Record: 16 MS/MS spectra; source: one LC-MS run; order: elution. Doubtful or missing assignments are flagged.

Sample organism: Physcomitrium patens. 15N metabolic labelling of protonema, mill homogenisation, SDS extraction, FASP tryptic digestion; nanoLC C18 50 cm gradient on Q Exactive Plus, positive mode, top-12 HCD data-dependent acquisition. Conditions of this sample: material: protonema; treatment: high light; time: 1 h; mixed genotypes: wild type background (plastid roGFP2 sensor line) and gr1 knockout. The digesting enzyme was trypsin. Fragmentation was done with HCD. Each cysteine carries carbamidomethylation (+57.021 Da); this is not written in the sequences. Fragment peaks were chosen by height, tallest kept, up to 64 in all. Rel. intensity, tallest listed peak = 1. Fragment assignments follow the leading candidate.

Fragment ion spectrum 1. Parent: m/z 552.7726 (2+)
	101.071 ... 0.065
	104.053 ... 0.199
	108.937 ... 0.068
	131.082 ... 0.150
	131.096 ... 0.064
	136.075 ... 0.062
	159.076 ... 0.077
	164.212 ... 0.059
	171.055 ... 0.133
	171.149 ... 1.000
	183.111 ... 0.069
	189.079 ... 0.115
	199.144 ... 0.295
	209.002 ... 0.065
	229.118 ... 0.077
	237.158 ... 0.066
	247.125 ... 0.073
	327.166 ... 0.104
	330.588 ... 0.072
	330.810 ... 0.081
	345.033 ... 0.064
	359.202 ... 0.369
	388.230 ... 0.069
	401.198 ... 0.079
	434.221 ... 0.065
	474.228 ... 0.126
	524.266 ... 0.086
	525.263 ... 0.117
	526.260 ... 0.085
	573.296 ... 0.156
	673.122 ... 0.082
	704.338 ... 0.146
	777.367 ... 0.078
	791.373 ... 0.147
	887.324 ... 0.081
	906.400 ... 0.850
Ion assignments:
359.20 y3 +SPR
474.23 y4 +D
573.30 y5 +V
704.34 y6 +M
791.37 y7 +S
906.40 y8 +D
199.14 b2 +VV
401.20 b4 +DS
171.15 a2
104.05 immonium M
Peptide candidates:
1. VVDSMVDSPR [very strong, 99%]
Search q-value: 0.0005
Observed mass: 1103.531 Da

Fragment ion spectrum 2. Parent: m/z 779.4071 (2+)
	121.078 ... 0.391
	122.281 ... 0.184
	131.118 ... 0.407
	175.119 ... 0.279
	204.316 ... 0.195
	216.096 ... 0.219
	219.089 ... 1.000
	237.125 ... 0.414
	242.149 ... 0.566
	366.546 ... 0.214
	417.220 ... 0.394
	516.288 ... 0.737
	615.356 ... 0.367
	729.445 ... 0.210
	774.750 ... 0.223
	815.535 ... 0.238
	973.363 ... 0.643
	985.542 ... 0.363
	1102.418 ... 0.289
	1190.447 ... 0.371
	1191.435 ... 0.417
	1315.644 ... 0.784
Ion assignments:
175.12 y1 +R
417.22 y3 +QN
516.29 y4 +V
615.36 y5 +V
985.54 y8 +EQL
242.15 b2 +IQ
Peptide candidates:
1. IQSNEEQLVVQNR isolated at M+1 [very strong, 99%]
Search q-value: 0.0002
Organism: Physcomitrium patens
Observed mass: 1556.800 Da (M+1 peak)

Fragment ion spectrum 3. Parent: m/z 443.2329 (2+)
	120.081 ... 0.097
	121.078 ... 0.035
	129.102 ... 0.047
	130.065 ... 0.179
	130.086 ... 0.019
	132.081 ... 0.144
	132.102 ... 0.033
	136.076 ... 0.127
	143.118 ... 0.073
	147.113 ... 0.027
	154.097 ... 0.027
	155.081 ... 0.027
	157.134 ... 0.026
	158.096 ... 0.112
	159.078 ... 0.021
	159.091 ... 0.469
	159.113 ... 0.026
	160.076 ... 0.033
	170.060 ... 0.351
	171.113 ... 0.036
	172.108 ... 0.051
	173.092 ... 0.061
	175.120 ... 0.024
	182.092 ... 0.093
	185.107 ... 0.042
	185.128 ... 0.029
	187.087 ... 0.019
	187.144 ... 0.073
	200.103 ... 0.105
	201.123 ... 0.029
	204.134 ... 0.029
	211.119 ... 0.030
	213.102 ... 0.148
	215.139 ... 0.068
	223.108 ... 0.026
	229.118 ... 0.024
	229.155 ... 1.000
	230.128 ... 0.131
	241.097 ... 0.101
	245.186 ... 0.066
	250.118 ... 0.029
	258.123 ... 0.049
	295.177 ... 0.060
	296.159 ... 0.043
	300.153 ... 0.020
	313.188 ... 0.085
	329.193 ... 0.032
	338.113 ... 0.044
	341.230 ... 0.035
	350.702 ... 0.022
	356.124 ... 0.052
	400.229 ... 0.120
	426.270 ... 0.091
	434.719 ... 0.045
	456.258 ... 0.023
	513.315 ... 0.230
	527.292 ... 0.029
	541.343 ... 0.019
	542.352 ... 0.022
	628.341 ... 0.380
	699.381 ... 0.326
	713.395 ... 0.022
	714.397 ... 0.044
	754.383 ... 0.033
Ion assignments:
173.09 y2 +PG
329.19 y3 +R
400.23 y4 +A
513.32 y5 +I
628.34 y6 +D
699.38 y7 +A
258.12 b2 +WA
155.08 y2-H2O
230.13 a2
434.72 p-NH3^2
300.15 internal-ADI
341.23 internal-IAR
456.26 internal-DIAR
159.09 immonium W
Peptide candidates:
1. WADIARPG [very strong, 99%]
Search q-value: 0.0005
Observed mass: 884.451 Da

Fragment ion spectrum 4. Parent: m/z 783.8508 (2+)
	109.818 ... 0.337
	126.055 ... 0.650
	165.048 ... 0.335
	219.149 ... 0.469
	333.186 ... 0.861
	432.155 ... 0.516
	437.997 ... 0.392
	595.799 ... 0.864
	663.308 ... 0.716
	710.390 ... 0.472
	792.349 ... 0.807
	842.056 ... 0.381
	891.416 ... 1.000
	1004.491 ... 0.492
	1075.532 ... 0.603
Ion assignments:
333.19 y3 +GTR
663.31 y7
792.35 y8 +E
891.42 y9 +V
1004.49 y10 +I
1075.53 y11 +A
432.16 internal-CAEA
Peptide candidates:
1. MCAEAIVEGSAN(+0.98)GTR [strong, 90%]
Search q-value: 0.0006
Observed mass: 1565.687 Da

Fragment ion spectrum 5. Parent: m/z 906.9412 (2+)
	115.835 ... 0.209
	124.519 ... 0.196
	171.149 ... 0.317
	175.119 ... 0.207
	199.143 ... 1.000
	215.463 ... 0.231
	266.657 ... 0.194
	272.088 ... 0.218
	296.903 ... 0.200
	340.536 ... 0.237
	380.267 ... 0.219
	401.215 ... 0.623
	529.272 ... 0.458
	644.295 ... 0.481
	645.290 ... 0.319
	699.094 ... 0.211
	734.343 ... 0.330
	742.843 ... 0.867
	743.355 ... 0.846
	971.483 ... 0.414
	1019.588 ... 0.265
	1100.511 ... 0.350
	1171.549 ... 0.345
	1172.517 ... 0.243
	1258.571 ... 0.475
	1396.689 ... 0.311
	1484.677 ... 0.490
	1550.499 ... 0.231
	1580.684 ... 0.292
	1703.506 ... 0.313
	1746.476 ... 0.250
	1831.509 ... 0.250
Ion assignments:
175.12 y1 +R
401.22 y3 +PE
529.27 y4 +Q
644.30 y5 +D
743.36 y6 +V
971.48 y8 +DI
1100.51 y9 +E
1171.55 y10 +A
1258.57 y11 +S
1484.68 y13 +PE
742.84 y13^2
199.14 b2 +VV
734.34 y13-NH3^2
171.15 a2
Peptide candidates:
1. VVEPESAEDIVDQPER isolated at M+1 [very strong, 99%]
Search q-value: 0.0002
Organism: Physcomitrium patens
Observed mass: 1811.868 Da (M+1 peak)

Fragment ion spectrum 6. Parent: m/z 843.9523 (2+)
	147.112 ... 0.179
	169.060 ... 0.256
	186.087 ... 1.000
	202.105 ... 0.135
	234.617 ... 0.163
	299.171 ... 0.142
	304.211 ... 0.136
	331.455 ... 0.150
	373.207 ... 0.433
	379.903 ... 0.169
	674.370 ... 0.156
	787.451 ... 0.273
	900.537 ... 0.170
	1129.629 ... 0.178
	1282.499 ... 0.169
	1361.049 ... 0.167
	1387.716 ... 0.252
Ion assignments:
147.11 y1 +K
373.21 y3 +PE
674.37 y6 +VTT
787.45 y7 +I
900.54 y8 +I
1129.63 y10 +TQ
1387.72 y12 +EE
186.09 b2 +GQ
299.17 b3 +I
169.06 b2-NH3
Peptide candidates:
1. GQIEETQIIVTTPEK isolated at M+1 [very strong, 99%]
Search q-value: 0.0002
Organism: Physcomitrium patens
Observed mass: 1685.890 Da (M+1 peak)

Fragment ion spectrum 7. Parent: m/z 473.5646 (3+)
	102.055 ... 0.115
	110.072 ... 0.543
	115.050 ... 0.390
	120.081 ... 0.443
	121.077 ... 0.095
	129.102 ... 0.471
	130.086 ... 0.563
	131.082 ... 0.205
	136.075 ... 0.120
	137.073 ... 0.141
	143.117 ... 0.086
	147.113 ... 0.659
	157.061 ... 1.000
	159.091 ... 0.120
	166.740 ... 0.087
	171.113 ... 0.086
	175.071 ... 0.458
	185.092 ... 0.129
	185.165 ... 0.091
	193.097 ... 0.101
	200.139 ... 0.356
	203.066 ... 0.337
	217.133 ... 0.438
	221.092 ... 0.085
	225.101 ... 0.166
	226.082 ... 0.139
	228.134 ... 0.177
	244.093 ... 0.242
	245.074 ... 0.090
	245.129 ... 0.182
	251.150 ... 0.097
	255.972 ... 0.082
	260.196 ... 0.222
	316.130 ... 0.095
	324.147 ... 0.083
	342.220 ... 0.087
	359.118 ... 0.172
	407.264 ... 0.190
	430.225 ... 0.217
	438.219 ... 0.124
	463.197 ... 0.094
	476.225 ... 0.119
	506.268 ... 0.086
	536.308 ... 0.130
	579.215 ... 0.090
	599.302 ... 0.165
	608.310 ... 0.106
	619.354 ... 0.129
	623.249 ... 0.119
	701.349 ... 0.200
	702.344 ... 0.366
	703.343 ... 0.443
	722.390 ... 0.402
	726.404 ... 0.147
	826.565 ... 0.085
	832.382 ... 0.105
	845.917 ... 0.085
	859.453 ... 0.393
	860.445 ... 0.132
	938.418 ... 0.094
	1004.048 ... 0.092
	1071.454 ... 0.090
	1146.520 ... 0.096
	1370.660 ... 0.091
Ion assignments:
147.11 y1 +K
260.20 y2 +I
407.26 y3 +F
536.31 y4 +E
722.39 y5 +W
859.45 y6 +H
430.23 y6^2
608.31 y9^2 +ENI
203.07 b2 +SD
129.10 y1-H2O
130.09 y1-NH3
599.30 y9-H2O^2
175.07 a2
359.12 internal-DEN
463.20 internal-WEF
102.06 immonium E
110.07 immonium H
120.08 immonium F
159.09 immonium W
Peptide candidates:
1. SDENIHWEFIK isolated at M+1 [very strong, 99%]
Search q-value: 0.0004
Organism: Physcomitrium patens
Observed mass: 1417.672 Da (M+1 peak)

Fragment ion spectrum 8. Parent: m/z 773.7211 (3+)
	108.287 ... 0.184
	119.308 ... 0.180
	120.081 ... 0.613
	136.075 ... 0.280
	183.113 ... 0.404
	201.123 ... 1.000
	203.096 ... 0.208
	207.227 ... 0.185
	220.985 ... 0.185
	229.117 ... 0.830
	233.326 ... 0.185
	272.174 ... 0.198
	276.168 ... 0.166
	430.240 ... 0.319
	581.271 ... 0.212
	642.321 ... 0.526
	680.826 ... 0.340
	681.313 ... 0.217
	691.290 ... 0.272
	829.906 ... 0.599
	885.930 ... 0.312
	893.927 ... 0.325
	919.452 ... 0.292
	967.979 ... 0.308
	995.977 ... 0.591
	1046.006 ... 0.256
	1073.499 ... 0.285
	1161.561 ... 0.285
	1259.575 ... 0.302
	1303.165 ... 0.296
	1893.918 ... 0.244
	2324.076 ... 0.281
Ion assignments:
272.17 y2 +PR
430.24 y4 +GT
642.32 y6 +PD
680.83 y12^2
829.91 y15^2 +GQL
893.93 y16^2 +Q
995.98 y18^2 +GF
229.12 b2 +EV
201.12 a2
120.08 immonium F
Peptide candidates:
1. EVVGFQGQLTWDTSKPDGTPR isolated at M+1 [strong, 90%]
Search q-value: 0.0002
Organism: Physcomitrium patens
Observed mass: 2318.141 Da (M+1 peak)

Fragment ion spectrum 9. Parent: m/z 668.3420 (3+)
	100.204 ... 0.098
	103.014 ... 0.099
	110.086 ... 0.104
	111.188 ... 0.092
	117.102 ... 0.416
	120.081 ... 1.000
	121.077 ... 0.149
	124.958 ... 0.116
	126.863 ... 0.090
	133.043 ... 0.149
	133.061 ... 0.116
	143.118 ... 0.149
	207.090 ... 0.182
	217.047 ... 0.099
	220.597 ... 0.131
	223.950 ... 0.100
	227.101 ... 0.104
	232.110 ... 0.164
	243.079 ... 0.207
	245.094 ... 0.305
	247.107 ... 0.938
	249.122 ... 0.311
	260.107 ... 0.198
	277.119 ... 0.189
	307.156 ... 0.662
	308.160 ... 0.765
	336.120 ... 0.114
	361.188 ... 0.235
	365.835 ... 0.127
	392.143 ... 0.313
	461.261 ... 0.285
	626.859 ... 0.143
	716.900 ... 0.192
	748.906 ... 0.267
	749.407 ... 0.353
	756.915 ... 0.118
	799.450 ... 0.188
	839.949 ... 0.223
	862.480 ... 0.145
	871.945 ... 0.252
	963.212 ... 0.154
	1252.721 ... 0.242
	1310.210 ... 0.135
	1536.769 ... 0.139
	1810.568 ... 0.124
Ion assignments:
799.45 y7
1252.72 y11
626.86 y11^2
748.91 y13^2 +PM(+15.99)
277.12 b2 +FE
392.14 b3 +D
716.90 y13-CH4SO^2
249.12 a2
120.08 immonium F
749.41 y13^2+i
Peptide candidates:
1. FEDIPM(+15.99)PEVKPDEVLVK isolated at M+2 [weak, 50%]
Observed mass: 2002.004 Da (M+2 peak)

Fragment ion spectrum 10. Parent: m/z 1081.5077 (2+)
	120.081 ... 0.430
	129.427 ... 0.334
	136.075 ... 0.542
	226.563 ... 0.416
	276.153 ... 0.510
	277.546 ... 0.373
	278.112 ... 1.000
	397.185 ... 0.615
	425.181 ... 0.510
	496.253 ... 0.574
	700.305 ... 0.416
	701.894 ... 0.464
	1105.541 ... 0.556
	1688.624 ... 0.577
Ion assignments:
276.15 y2 +EK
1105.54 y10
278.11 b3 +GYG
425.18 b4 +F
397.19 a4
120.08 immonium F
136.08 immonium Y
Peptide candidates:
1. GYGFVQFEQEESAQTAIEK isolated at M+1 [weak, 55%]
Observed mass: 2161.001 Da (M+1 peak)

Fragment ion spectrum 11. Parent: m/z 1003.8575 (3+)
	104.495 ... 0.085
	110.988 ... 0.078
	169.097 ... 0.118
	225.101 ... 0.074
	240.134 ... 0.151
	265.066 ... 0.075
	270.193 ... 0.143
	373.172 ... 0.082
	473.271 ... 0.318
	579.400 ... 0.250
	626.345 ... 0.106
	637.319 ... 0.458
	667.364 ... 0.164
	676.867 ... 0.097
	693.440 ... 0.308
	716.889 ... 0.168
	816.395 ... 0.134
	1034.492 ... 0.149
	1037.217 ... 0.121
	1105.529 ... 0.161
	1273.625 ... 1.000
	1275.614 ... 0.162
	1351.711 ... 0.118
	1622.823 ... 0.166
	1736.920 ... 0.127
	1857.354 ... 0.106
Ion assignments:
1034.49 y10
1105.53 y11 +A
1273.63 y13 +PA
637.32 y13^2
270.19 b2 +RI
579.40 b5 +PIV
693.44 b6 +N
1351.71 b12
1622.82 b15 +VGD
667.36 b12-H2O^2
716.89 b13-H2O^2
169.10 internal-PA
240.13 internal-PAA
373.17 internal-TVGD
Peptide candidates:
1. RIPIVNPTTEETVGDIPAATSEDVDAAVK isolated at M+1 [strong, 90%]
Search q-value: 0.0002
Organism: Physcomitrium patens
Observed mass: 3008.551 Da (M+1 peak)

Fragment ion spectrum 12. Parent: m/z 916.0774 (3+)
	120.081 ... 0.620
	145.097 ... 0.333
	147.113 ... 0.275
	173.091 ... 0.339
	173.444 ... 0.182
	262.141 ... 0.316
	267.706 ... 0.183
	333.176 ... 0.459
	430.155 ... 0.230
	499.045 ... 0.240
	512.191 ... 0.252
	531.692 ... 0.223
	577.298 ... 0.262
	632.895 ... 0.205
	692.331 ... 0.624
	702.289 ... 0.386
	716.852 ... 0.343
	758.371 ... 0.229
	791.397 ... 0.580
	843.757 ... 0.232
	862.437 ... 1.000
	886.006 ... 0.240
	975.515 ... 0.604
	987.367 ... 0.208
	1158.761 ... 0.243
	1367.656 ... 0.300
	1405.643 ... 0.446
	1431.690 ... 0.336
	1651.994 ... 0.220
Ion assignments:
147.11 y1 +K
262.14 y2 +D
333.18 y3 +A
577.30 y5 +ML
692.33 y6 +D
791.40 y7 +V
862.44 y8 +A
975.52 y9 +L
173.09 b2 +TA
702.29 b8-H2O
145.10 a2
430.16 internal-GDEQ
120.08 immonium F
Peptide candidates:
1. TASCGATACVNTFGDEQLAVDMLADK isolated at M+1 [weak, 45%]
2. TASCGATACVNTFGDEQ(+0.98)LAVDMLADK [very weak, 35%]
3. TASCGATACVN(+0.98)TFGDEQLAVDMLADK [very weak, 5%]
Deamidation and a 13C precursor both add about 1 Da.
Observed mass: 2745.210 Da (M+1 peak)

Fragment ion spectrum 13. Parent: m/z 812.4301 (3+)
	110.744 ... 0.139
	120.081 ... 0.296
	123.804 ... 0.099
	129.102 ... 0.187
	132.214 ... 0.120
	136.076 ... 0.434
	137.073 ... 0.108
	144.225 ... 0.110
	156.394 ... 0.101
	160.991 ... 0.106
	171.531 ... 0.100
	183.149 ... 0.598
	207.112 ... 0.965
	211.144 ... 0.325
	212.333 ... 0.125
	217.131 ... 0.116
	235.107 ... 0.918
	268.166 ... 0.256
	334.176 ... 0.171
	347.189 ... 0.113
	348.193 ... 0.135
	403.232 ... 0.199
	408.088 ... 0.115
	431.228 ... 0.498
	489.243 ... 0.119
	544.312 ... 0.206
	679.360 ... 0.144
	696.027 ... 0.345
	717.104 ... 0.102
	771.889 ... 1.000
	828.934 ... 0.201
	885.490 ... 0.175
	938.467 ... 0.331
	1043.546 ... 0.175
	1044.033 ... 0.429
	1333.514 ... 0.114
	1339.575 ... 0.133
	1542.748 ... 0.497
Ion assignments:
347.19 y3 +AEK
1542.75 y13
771.89 y13^2
938.47 y16^2 +GYI
1043.55 y18^2 +PL
696.03 y18^3
235.11 b2 +SF
348.19 b3 +L
1044.03 b18^2
129.10 y1-H2O
207.11 a2
183.15 internal-LP-CO
211.14 internal-LP
268.17 internal-PLG
334.18 internal-LGY
431.23 internal-PLGY
544.31 internal-PLGYI
120.08 immonium F
136.08 immonium Y
Peptide candidates:
1. SFLPLGYIPQEEIKNELDAEK isolated at M+2 [strong, 85%]
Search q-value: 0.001
Organism: Physcomitrium patens
Observed mass: 2434.268 Da (M+2 peak)

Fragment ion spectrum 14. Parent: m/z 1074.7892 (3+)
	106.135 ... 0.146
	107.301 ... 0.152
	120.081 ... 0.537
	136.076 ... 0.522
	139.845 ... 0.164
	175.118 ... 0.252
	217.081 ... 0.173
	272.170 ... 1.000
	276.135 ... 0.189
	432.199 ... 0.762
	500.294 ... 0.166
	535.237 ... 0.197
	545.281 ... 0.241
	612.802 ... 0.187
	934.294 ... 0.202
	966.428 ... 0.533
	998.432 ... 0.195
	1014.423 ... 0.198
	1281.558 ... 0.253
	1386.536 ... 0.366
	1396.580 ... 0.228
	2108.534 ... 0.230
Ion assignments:
175.12 y1 +R
272.17 y2 +P
432.20 y3 +C
545.28 y4 +L
966.43 y7 +NCF
1281.56 y10 +SEV
1396.58 y11 +D
1386.54 b13
217.08 internal-DT
120.08 immonium F
136.08 immonium Y
Peptide candidates:
1. DGLMATHDEDTEAYFQDSEVNCFLCPR isolated at M+2 [strong, 90%]
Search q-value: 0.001
Organism: Physcomitrium patens
Observed mass: 3221.346 Da (M+2 peak)

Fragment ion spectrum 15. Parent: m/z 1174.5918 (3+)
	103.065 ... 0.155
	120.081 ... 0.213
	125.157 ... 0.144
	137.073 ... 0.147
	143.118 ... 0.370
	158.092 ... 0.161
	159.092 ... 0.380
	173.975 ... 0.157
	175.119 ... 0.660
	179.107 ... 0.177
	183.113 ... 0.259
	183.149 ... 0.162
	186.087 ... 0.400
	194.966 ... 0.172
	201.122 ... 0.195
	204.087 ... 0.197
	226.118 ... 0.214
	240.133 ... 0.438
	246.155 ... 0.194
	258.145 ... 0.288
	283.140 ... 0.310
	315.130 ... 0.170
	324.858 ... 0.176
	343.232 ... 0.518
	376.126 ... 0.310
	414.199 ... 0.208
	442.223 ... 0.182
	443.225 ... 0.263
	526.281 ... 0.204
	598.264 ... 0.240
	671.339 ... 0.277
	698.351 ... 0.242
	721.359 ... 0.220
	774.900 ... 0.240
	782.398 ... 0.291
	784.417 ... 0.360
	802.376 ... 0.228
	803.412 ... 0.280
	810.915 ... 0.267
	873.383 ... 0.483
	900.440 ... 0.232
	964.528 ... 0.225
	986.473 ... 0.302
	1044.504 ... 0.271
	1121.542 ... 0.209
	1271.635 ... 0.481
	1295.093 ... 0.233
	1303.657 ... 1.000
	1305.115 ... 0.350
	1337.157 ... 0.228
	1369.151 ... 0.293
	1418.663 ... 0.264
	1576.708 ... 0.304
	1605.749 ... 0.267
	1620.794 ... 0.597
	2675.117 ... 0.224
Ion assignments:
175.12 y1 +R
246.16 y2 +A
900.44 y8
698.35 y13^2
782.40 y15^2 +PA
1620.79 y16 +G
810.92 y16^2
1303.66 y24^2
1369.15 y25^2 +M
201.12 b2 +IS
258.15 b3 +G
784.42 b8
158.09 y1-NH3
1271.64 y24-CH4SO^2
1337.16 y25-CH4SO^2
183.11 b2-H2O
240.13 b3-H2O
226.12 internal-GPA
283.14 internal-PGQ
315.13 internal-NAE
414.20 internal-NAEV
598.26 internal-PGQWE
120.08 immonium F
159.09 immonium W
Peptide candidates:
1. ISGINAEVMPGQWEFQIGPAGPLEVGDHVM(+15.99)VAR isolated at M+1 [strong, 90%]
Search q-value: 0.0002
Organism: Physcomitrium patens
Observed mass: 3520.754 Da (M+1 peak)

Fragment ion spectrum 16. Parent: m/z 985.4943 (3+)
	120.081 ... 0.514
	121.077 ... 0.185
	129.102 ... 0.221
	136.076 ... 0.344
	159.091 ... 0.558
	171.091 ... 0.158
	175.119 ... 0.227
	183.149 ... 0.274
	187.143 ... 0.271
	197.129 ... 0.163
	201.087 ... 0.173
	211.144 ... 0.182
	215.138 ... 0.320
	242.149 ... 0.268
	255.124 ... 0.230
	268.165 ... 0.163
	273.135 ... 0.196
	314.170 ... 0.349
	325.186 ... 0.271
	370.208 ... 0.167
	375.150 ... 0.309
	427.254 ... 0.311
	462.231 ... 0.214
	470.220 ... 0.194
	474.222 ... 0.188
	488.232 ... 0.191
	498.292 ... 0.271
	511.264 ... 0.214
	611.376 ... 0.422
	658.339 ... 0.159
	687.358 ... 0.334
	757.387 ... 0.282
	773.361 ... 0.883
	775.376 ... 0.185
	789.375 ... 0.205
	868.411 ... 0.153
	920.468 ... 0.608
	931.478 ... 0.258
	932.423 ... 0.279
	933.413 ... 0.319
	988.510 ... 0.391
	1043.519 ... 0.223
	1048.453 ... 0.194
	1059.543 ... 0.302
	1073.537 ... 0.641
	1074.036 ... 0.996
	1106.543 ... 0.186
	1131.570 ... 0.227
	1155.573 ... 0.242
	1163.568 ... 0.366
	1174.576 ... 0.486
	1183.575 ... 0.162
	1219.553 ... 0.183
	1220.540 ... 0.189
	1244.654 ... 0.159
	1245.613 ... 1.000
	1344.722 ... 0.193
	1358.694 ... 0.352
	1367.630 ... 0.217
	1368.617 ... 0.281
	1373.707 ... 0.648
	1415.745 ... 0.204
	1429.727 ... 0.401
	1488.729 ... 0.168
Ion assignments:
920.47 y9
1106.54 y10 +W
1163.57 y11 +G
1373.71 y13 +PL
687.36 y13^2
1488.73 y14 +D
1073.54 y20^2
1183.58 y22^2 +GY
215.14 b2 +LT
488.23 b5 +GTD
1131.57 b12
129.10 y1-H2O
1174.58 y22-H2O^2
197.13 b2-H2O
470.22 b5-H2O
789.38 b8-H2O
187.14 a2
268.17 internal-PLG
325.19 internal-PGGL
375.15 internal-TGTD
511.26 internal-PGGLW
658.34 internal-PGGLWF
120.08 immonium F
136.08 immonium Y
159.09 immonium W
1074.04 y20^2+i
Peptide candidates:
1. LTGTDVGYPGGLWFDPLGWGSGSEDKLK isolated at M+2 [strong, 90%]
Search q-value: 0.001
Observed mass: 2953.461 Da (M+2 peak)